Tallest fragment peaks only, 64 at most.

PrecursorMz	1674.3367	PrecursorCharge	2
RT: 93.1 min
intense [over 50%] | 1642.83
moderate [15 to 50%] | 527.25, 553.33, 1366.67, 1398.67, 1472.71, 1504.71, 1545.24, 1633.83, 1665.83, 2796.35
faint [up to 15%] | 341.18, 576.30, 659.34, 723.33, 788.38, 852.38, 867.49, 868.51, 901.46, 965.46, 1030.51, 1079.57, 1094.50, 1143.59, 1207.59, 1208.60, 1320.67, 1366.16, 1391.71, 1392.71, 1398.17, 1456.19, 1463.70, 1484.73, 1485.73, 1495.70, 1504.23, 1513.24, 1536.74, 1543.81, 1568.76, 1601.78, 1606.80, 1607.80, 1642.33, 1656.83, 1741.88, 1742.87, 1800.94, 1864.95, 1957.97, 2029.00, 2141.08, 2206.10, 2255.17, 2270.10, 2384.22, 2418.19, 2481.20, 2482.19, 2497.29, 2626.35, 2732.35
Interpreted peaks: 576.30 (y5), 723.33 (y6 +M(ox)), 852.38 (y7 +E), 965.46 (y8 +L), 1094.50 (y9 +E), 1207.59 (y10 +L), 1320.67 (y11 +L), 1391.71 (y12 +A), 1606.80 (y14 +SQ), 1398.17 (y25 2+), 553.33 (b5), 867.49 (b8 +GEK), 1079.57 (b10 +PD), 1208.60 (b11 +E), 1484.73 (b13 +FE), 1741.88 (b16 +SGI), 2141.08 (b20), 659.34 (y6-CH4SO), 788.38 (y7-CH4SO), 901.46 (y8-CH4SO), 1030.51 (y9-CH4SO), 1143.59 (y10-CH4SO), 1366.16 (y25-CH4SO 2+), 1495.70 (y27-NH3 2+), 1642.33 (parent-CH4SO 2+), 1665.83 (parent-NH3 2+), 341.18 (internal-KPN(deam)), 527.25 (internal-PN(deam)GEK), 1392.71 (y12 13C), 1485.73 (b13 13C), 1607.80 (y14 13C), 1742.87 (b16 13C)
Match: IVKPN(deam)GEKPDEFESGISQALLELEM(ox)NSDLK [98%]
PTMs: deamidation on N5 and oxidation on M25; Molecular formula: C145H235N35O53S; Precursor error: +2.9 ppm; Share of listed intensity explained: 41%; Protein match: Small ribosomal subunit protein eS7 (RPS7, P62081); Taxon: Homo sapiens; Residues whose order the peaks leave open: I1-N5, G6-K8, P9-D10, F12-E13, S14-I16, S17-Q18, N26-K30

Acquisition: In terms of species, the sample is from Homo sapiens. Conditions of this sample: material: anti-Flag immunoprecipitate from whole-cell lysate; extract: Flag affinity pull-down, SDS-PAGE gel bands. Protein cleavage by trypsin. Precursors were fragmented using HCD; instrument: Q Exactive HF.